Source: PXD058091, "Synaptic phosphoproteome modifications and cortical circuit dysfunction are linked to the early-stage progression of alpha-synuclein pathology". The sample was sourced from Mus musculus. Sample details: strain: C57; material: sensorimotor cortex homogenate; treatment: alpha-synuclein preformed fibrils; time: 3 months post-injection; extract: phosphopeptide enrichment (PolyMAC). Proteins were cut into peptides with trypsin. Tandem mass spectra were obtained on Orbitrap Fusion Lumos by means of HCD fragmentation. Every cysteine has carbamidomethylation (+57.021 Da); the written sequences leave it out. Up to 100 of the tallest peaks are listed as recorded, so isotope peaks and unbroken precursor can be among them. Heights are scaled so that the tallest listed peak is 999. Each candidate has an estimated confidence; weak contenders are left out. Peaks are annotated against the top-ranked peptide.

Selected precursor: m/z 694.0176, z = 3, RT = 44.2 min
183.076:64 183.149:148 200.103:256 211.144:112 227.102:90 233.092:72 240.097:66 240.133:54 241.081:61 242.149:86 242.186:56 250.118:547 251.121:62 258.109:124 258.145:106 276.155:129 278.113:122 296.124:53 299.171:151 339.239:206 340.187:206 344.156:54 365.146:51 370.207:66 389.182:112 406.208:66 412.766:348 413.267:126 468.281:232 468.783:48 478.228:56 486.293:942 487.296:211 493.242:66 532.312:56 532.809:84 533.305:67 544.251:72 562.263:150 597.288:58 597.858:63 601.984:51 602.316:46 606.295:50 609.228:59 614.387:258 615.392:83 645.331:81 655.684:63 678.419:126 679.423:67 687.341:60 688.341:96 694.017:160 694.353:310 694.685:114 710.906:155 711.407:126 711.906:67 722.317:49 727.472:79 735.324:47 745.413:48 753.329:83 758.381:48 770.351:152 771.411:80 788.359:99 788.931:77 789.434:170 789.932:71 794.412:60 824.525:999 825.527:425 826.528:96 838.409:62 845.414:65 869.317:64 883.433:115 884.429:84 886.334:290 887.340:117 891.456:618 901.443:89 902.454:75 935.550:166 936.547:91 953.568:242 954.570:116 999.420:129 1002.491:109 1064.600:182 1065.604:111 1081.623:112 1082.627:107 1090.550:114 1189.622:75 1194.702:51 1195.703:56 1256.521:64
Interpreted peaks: 276.155 (y2 +EK), 486.293 (y4 +PL), 614.387 (y5 +K), 727.472 (y6 +I), 824.525 (y7 +P), 412.766 (y7²⁺), 953.568 (y8 +E), 1081.623 (y9 +Q), 1194.702 (y10 +I), 597.858 (y10²⁺), 710.906 (y12²⁺ +PE), 794.412 (y13²⁺ +S(ph)), 278.113 (b2 +NY), 406.208 (b3 +K), 493.242 (b4 +S), 886.334 (b7 +S(ph)PE), 999.420 (b8 +I), 1256.521 (b10 +QE), 258.145 (y2-H2O), 468.281 (y4-H2O), 935.550 (y8-H2O), 1064.600 (y9-NH3), 532.312 (y9-H2O²⁺), 532.809 (y9-NH3²⁺), 745.413 (y13-H3PO4²⁺), 788.931 (y14-H3PO4²⁺), 389.182 (b3-NH3), 562.263 (b5-H3PO4), 788.359 (b7-H3PO4), 901.443 (b8-H3PO4), 250.118 (a2), 688.341 (precursor-NH3³⁺), 694.017 (precursor³⁺), 183.149 (int PI-CO), 211.144 (int PI), 227.102 (int PE), 240.097 (int QE-H2O), 242.149 (int IQ), 242.186 (int IK), 258.109 (int QE), 339.239 (int PIK), 340.187 (int PEI), 597.288 (int PEIQE), 678.419 (int PIKPLE), 251.121 (a2 isotope), 413.267 (y7²⁺ isotope), 487.296 (y4 isotope), 615.392 (y5 isotope), 679.423 (int PIKPLE isotope), 694.353 (precursor³⁺ isotope), 694.685 (precursor³⁺ 2nd isotope), 711.407 (y12²⁺ isotope), 711.906 (y12²⁺ 2nd isotope), 825.527 (y7 isotope), 826.528 (y7 2nd isotope), 887.340 (b7 isotope), 902.454 (b8-H3PO4 isotope), 936.547 (y8-H2O isotope), 954.570 (y8 isotope), 1065.604 (y9-NH3 isotope), 1082.627 (y9 isotope), 1195.703 (y10 isotope)
Ranked matches:
1. NYKSS(ph)PEIQEPIKPLEK (99%)
Backbone bonds with an ion: 12 of 16
Measured neutral mass: 2079.031 Da
Order not shown by the fragments: N1-Y2, P6-E7, P14-L15, E16-K17
Another precursor seems to contribute: AQVAQPGGDTIFGK [z=2] - 200.103 (b2), 299.171 (b3), 370.207 (b4), 891.456 (y9), 1090.550 (y11), 1189.622 (y12)